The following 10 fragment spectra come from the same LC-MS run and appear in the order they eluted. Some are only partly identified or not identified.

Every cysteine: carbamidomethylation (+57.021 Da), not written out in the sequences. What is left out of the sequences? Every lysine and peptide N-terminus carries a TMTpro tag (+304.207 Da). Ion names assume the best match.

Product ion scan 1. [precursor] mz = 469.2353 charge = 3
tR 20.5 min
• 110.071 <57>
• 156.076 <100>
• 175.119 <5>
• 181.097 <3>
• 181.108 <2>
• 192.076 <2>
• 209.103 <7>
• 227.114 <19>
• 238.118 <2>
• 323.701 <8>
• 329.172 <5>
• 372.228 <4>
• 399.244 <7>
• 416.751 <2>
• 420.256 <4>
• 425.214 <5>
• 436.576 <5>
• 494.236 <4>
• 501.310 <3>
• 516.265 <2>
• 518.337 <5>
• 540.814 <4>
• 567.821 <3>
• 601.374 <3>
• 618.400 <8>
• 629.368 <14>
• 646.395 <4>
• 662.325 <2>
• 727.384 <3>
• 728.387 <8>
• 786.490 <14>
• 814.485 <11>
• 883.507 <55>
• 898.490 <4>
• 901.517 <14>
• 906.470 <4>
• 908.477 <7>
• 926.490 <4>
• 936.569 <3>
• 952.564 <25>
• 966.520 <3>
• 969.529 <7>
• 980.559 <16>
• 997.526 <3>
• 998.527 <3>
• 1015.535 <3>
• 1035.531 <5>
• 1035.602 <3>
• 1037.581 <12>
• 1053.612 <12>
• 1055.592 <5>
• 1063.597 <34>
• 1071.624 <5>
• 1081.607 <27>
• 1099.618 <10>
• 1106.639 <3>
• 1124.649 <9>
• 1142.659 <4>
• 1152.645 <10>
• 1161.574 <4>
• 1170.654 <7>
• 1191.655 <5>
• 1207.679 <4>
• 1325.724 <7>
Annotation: y1+ = 156.08, y2+ = 227.11, y4+ = 425.21, b2+ = 518.34, b3+ = 646.40, b3++ = 323.70, b4++ = 372.23, b5+ = 814.49, y2-H2O+ = 209.10, y5-H3PO4+ = 494.24, y7-H3PO4+ = 662.33, b2-NH3+ = 501.31, b3-NH3+ = 629.37, b6-H3PO4+ = 883.51, b7-H3PO4+ = 980.56, b8-H3PO4+ = 1081.61, b8-H2O+ = 1161.57, b9-H3PO4+ = 1152.65, a3+ = 618.40, a5+ = 786.49, precursor-H3PO4+++ = 436.58, imm. H = 110.07
Leading candidate: RGQPAS(+79.97)PTAH (prob. 0.95)
Precursor error: +0.4 ppm
Protein match: Transcription cofactor vestigial-like protein 4 (Vgll4, Q80V24)

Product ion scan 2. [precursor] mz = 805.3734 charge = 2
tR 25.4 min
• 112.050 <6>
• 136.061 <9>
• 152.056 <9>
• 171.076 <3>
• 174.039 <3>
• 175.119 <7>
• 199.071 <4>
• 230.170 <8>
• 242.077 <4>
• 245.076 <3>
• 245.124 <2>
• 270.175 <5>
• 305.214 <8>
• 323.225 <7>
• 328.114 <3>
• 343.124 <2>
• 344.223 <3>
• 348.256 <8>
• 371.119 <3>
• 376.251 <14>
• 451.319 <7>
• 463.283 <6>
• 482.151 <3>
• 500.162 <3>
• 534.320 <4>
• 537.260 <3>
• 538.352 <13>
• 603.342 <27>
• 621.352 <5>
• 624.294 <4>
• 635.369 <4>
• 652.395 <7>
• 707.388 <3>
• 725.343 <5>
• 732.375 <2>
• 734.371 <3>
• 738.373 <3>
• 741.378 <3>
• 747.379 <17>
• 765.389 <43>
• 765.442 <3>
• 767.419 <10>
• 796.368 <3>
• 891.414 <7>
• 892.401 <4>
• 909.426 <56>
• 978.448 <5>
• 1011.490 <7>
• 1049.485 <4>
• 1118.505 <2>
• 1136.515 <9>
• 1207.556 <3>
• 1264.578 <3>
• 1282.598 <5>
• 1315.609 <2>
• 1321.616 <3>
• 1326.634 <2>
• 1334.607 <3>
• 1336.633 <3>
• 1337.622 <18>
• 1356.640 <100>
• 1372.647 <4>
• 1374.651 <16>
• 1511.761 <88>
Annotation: y1+ = 175.12, y5+ = 537.26, y6+ = 624.29, y7+ = 725.34, y9+ = 909.43, b1+ = 376.25, b2+ = 463.28, b3+ = 534.32, y2-NH3+ = 245.12, y9-H2O+ = 891.41, y9-NH3+ = 892.40, y10-H3PO4+ = 978.45, y11-H3PO4+ = 1049.49, y12-H3PO4+ = 1136.52, b4-H3PO4+ = 603.34, a1+ = 348.26, precursor-H2O++ = 796.37, cleaved tag = 305.21
Leading candidate: ASAS(+79.97)PSTSSTSSR (prob. 0.99)
Precursor error: +0.3 ppm
Protein match: Phosphatase and actin regulator (Phactr2, Q91VK6)

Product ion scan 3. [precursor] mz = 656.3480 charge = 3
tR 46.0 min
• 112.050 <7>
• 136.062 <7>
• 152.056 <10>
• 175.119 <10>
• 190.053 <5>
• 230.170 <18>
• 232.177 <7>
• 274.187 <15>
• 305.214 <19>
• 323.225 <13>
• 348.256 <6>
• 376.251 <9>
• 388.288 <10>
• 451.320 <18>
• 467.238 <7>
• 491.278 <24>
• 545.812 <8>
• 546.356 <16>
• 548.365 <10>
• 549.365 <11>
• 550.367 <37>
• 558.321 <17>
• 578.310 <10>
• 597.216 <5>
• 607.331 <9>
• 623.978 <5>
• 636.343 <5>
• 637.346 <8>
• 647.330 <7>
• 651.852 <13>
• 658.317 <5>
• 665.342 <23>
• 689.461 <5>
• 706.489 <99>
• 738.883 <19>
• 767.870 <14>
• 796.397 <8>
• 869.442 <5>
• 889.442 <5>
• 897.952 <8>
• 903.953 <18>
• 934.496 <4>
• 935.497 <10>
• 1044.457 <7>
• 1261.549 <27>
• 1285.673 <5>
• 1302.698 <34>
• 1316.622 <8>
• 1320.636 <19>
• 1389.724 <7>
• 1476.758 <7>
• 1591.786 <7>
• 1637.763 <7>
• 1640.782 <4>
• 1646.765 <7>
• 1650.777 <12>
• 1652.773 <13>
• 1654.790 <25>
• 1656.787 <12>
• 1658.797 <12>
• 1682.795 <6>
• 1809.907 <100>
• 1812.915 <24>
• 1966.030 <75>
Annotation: y1+ = 175.12, y2+ = 274.19, y11+ = 1302.70, y11++ = 651.85, y12+ = 1389.72, y13+ = 1476.76, y13++ = 738.88, y14+ = 1591.79, y14++ = 796.40, b1+ = 376.25, b2+ = 491.28, b3+ = 578.31, b4+ = 665.34, y11-NH3+ = 1285.67, b4-H2O+ = 647.33, a1+ = 348.26, a4+ = 637.35, cleaved tag = 305.21
Leading candidate: ADSSSLVEVRGQCVR (prob. 0.85)
Precursor error: -0.3 ppm
Protein match: Ephrin type-A receptor 8 (Epha8, O09127)

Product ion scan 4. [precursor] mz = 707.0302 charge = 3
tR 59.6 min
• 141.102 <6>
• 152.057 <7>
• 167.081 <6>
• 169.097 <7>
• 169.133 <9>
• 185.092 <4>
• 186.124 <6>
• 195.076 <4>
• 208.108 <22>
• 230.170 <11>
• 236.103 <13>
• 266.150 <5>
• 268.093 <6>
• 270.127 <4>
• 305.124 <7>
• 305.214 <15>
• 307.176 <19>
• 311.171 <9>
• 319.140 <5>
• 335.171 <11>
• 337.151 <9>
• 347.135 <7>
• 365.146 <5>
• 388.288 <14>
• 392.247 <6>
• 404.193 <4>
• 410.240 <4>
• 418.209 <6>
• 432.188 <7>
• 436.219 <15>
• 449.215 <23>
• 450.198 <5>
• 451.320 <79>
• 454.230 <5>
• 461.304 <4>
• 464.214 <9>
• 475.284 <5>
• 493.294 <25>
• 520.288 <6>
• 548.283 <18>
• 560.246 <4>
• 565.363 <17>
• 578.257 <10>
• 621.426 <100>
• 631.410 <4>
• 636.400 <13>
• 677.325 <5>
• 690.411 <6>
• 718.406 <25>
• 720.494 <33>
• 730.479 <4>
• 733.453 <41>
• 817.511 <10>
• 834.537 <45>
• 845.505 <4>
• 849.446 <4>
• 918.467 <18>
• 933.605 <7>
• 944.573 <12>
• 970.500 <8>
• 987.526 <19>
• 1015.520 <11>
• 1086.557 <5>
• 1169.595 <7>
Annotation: y1+ = 451.32, y2+ = 565.36, y3+ = 636.40, y4+ = 733.45, b1+ = 392.25, b2+ = 493.29, b4+ = 718.41, b5+ = 849.45, b2-H2O+ = 475.28, b6-H3PO4+ = 918.47, b7-H3PO4+ = 1015.52, b8-H3PO4+ = 1086.56, a4+ = 690.41, cleaved tag = 305.21
Leading candidate: STPQMS(+79.97)PATTPANK (prob. 0.98)
Precursor error: +0.5 ppm
Protein match: GTPase-activating protein and VPS9 domain-containing protein 1 (Gapvd1, Q6PAR5)

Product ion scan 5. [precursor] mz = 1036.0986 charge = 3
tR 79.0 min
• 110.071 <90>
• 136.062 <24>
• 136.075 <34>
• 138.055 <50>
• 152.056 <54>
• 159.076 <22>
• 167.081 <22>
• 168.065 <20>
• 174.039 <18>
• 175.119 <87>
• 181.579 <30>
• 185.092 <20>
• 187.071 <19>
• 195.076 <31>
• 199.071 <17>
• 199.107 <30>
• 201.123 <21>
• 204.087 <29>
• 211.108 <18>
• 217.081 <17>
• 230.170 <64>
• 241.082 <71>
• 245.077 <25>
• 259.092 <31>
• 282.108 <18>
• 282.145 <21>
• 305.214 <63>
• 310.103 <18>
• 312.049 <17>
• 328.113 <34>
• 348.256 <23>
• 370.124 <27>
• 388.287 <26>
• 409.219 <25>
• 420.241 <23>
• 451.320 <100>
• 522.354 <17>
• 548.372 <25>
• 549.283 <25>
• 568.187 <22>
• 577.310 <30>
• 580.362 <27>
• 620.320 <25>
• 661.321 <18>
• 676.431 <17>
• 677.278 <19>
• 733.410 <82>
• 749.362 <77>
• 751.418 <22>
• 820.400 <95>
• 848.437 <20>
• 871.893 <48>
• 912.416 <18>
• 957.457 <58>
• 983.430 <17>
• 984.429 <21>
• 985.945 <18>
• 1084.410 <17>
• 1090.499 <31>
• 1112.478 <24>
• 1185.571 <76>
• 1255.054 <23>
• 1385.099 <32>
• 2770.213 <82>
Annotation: y1+ = 175.12, y3+ = 409.22, b1+ = 420.24, b2+ = 549.28, b3+ = 620.32, b4+ = 749.36, b5+ = 820.40, b6+ = 957.46, b8+ = 1185.57, y5-H3PO4+ = 577.31, y6-H3PO4+ = 733.41, y7-H3PO4+ = 848.44, y11-H3PO4++ = 661.32, int(PDD) = 328.11, imm. H = 110.07, imm. Y = 136.08, cleaved tag = 305.21
Leading candidate: DEAEAHIDY(+79.97)EENFPDDRS(+79.97)VSFR via the M+1 peak (prob. 0.95)
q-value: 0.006
Protein match: Sushi domain containing 5 (Susd5, G3UW60)

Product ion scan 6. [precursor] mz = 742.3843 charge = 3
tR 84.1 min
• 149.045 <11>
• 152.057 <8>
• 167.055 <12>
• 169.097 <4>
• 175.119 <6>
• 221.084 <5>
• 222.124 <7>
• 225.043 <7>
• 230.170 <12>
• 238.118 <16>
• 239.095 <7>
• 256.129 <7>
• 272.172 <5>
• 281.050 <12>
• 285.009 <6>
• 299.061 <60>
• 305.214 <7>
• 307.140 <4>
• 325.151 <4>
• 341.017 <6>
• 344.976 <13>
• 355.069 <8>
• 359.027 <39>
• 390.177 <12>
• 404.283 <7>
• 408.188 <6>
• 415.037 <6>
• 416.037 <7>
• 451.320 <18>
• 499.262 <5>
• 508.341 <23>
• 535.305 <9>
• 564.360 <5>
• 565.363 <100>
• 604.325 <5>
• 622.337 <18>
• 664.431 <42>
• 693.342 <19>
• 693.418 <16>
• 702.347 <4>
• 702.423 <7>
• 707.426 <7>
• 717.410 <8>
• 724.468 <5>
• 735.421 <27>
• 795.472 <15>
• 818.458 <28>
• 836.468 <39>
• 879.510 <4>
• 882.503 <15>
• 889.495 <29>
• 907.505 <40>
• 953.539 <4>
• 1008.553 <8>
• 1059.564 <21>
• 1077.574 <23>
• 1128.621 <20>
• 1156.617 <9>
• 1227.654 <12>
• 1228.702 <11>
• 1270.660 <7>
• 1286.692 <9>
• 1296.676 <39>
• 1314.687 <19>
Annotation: y1+ = 451.32, y2+ = 508.34, y3+ = 565.36, y4+ = 664.43, y5+ = 795.47, y6+ = 882.50, y7+ = 953.54, b2+ = 535.31, b3+ = 622.34, b4+ = 735.42, b5+ = 836.47, b6+ = 907.51, b7+ = 1008.55, b3-H2O+ = 604.33, b4-H2O+ = 717.41, b5-H2O+ = 818.46, b6-H2O+ = 889.50, b8-H3PO4+ = 1077.57, a4+ = 707.43, a6+ = 879.51, int(PA) = 169.10, int(PAS-H2O) = 238.12, int(PAS) = 256.13, cleaved tag = 305.21
Leading candidate: TESITATS(+79.97)PASMVGGK (prob. 0.99)
Precursor error: +0.1 ppm
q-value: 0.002
Protein match: Insulin receptor substrate 1 (Irs1, P35569)

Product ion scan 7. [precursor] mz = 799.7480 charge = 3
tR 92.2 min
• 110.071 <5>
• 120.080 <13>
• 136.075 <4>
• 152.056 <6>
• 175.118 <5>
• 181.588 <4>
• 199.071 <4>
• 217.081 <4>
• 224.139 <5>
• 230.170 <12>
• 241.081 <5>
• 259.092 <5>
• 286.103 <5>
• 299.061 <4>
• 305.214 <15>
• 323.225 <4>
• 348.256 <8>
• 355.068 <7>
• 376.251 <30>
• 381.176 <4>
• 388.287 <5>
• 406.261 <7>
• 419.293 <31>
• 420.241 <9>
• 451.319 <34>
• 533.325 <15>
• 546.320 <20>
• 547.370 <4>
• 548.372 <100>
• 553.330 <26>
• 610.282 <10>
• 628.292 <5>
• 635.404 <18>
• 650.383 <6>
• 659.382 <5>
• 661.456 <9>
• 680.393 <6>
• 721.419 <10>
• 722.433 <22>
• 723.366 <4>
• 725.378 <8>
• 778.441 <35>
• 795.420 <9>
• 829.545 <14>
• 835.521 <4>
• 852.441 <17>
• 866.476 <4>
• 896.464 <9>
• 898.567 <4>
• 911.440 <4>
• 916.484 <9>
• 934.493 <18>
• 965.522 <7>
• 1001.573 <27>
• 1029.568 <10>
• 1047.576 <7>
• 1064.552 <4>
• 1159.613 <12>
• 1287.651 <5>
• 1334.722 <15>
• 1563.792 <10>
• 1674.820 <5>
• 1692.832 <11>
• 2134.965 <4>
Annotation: y1+ = 451.32, y2+ = 548.37, y3+ = 635.40, y4+ = 722.43, y5+ = 835.52, b1+ = 406.26, b2+ = 553.33, b3+ = 650.38, b4+ = 721.42, b5+ = 778.44, b7-H3PO4+ = 934.49, b8-H3PO4+ = 1047.58, int(EE-H2O) = 241.08, int(EE) = 259.09, imm. F = 120.08, cleaved tag = 305.21
Leading candidate: TFPAGSS(+79.97)LEEASLSSPK via the M+1 peak (prob. 0.55); or TFPAGS(+79.97)SLEEASLSSPK via the M+1 peak (prob. 0.30); or TFPAGSSLEEAS(+79.97)LSSPK via the M+1 peak (prob. 0.15)
Protein match: HEAT repeat-containing protein 6 (Heatr6, Q6P1G0)

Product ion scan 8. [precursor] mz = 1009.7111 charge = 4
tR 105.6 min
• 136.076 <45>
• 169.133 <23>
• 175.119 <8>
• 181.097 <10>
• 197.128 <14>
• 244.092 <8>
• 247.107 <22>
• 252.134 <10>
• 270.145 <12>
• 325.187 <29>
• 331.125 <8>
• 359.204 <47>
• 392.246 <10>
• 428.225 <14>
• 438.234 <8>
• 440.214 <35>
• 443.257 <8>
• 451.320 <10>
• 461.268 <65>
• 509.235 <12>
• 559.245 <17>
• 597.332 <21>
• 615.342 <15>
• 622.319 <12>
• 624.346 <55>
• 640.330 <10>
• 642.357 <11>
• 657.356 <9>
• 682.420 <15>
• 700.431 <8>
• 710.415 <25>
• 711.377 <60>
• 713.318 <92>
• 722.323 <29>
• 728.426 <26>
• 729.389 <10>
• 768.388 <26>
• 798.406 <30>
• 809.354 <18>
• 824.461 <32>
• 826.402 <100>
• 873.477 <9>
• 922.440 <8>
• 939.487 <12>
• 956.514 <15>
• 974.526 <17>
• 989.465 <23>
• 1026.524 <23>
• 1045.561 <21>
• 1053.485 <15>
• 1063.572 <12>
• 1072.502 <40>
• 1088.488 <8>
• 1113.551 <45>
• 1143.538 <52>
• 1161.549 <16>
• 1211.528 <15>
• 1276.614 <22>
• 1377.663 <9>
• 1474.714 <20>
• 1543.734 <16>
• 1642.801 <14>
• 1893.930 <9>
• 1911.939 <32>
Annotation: y1+ = 175.12, y3+ = 359.20, y6+ = 722.32, y7+ = 809.35, y8+ = 922.44, y11+ = 1211.53, b1+ = 392.25, b2+ = 559.25, b4+ = 713.32, b5+ = 826.40, b6+ = 989.47, b8+ = 1161.55, y4-H3PO4+ = 428.23, y6-H3PO4+ = 624.35, y7-H3PO4+ = 711.38, y8-H3PO4+ = 824.46, y9-H3PO4+ = 939.49, y10-H3PO4+ = 1026.52, y11-H3PO4+ = 1113.55, y12-H3PO4+ = 1276.61, y13-H3PO4+ = 1377.66, y14-H3PO4+ = 1474.71, b2-H3PO4+ = 461.27, b4-H3PO4+ = 615.34, b5-H3PO4+ = 728.43, b7-H2O+ = 1072.50, b8-H3PO4+ = 1063.57, b8-H2O+ = 1143.54, a5+ = 798.41, int(PV-CO) = 169.13, int(PV) = 197.13, int(QD) = 244.09, int(TAP-H2O) = 252.13, int(TAP) = 270.15, int(PVQ) = 325.19, int(QDS) = 331.13, int(PVQD) = 440.21, int(PVQDSL) = 640.33, imm. Y = 136.08
Leading candidate: SS(+79.97)PGLYTAPVQDSLQPTAVS(+79.97)PTYSSDISPVS(+79.97)PSR (prob. 0.65); or SS(+79.97)PGLYTAPVQDS(+79.97)LQPTAVSPTYSSDISPVS(+79.97)PSR (prob. 0.25); or SS(+79.97)PGLYTAPVQDSLQPT(+79.97)AVSPTYSSDISPVS(+79.97)PSR (prob. 0.10)
Protein match: Synaptopodin (Synpo, Q8CC35)

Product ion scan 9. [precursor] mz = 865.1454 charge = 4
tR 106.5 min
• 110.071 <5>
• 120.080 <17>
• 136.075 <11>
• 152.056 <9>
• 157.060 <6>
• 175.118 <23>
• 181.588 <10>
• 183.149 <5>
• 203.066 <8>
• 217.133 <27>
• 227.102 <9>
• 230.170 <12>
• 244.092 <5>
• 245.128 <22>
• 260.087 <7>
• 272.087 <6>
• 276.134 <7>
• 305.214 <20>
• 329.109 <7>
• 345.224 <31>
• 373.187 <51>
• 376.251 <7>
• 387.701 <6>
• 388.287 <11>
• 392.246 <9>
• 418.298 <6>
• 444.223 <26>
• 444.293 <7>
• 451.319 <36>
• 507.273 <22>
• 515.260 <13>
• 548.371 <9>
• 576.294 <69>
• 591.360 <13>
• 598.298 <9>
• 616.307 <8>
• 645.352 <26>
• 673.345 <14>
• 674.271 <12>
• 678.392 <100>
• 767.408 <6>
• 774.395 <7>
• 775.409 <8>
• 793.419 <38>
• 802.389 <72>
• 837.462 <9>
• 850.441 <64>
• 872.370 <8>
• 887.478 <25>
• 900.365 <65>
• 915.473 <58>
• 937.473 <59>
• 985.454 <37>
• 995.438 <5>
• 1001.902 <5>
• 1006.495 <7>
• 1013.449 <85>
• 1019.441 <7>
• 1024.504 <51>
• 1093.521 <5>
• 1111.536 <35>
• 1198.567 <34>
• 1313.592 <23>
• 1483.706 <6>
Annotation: y1+ = 175.12, y3+ = 345.22, y4+ = 444.29, y5+ = 591.36, y6+ = 678.39, b1+ = 392.25, b2+ = 507.27, b3+ = 674.27, b5+ = 900.37, b6+ = 1013.45, y7-NH3+ = 775.41, y10-NH3+ = 1006.50, y11-NH3+ = 1093.52, b3-H3PO4+ = 576.29, b4-H3PO4+ = 673.35, b5-H3PO4+ = 802.39, b6-H3PO4+ = 915.47, b6-H2O+ = 995.44, a5+ = 872.37, a6+ = 985.45, int(SD) = 203.07, int(PF-CO) = 217.13, int(PE) = 227.10, int(PF) = 245.13, int(SDG) = 260.09, int(FQ) = 276.13, int(PFQ) = 373.19, int(PFQA) = 444.22, int(PFQAA) = 515.26, int(PFQAAT) = 616.31, imm. F = 120.08, cleaved tag = 305.21
Leading candidate: SDS(+79.97)PEIPFQAATGSSDGLDSSSSGNSFVGLR via the M+1 peak (prob. 0.85); or SDSPEIPFQAATGSSDGLDS(+79.97)SSSGN(+0.98)SFVGLR (prob. 0.05)

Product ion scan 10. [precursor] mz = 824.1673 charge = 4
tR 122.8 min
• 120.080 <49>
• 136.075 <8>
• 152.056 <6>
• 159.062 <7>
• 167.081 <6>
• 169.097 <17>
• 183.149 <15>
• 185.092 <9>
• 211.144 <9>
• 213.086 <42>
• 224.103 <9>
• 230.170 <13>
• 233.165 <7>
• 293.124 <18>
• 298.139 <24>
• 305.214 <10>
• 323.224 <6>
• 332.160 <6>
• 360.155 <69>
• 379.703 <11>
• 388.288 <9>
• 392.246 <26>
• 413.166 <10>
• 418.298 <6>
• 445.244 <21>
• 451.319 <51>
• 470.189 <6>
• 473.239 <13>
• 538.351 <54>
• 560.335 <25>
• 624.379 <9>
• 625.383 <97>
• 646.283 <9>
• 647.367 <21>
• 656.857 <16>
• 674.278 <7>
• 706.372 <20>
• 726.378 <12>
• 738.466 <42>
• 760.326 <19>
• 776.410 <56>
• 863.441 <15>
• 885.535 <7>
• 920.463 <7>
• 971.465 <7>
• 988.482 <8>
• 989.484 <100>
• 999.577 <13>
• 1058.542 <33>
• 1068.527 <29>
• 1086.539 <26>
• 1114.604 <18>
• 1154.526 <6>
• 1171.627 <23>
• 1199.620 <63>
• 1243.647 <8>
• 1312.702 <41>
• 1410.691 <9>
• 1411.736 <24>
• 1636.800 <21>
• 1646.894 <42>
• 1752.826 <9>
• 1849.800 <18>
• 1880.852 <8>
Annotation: y1+ = 451.32, y2+ = 538.35, y3+ = 625.38, y4+ = 738.47, y5+ = 885.54, y7+ = 999.58, y8+ = 1114.60, y9+ = 1243.65, y11+ = 1411.74, y11++ = 706.37, b1+ = 392.25, b3+ = 560.34, b4+ = 647.37, b5+ = 776.41, b6+ = 863.44, b7+ = 920.46, b11+ = 1410.69, b8-H3PO4+ = 989.48, b9-H3PO4+ = 1086.54, b10-H3PO4+ = 1199.62, b11-H3PO4+ = 1312.70, int(PA) = 169.10, int(PL-CO) = 183.15, int(PD-CO) = 185.09, int(PL) = 211.14, int(PD) = 213.09, int(PAE) = 298.14, int(PDF) = 360.16, int(PAEN(+0.98)) = 413.17, int(PAEN(+0.98)G) = 470.19, int(LPDF) = 473.24, imm. F = 120.08, cleaved tag = 305.21
Leading candidate: SPASESGS(+79.97)PLLPDFLPAEN(+0.98)GGFLSSK (prob. 0.90)
Precursor error: -0.0 ppm
Protein match: Bridge-like lipid transfer protein family member 3B (Bltp3b, A2RSJ4)

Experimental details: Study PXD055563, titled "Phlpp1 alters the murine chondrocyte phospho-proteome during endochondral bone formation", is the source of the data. The biological source of the sample is Mus musculus. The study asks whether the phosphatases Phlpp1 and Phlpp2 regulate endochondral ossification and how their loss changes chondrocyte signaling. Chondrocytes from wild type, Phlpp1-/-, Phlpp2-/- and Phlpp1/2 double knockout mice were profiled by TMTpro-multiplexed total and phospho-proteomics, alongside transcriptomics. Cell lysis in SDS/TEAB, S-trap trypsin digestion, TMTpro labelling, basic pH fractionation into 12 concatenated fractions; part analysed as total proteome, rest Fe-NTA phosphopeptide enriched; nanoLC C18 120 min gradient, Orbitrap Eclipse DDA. Conditions of this sample: material: chondrocytes; extract: phosphopeptide enriched (Fe-NTA); fraction: 10. Proteolysis was carried out with trypsin.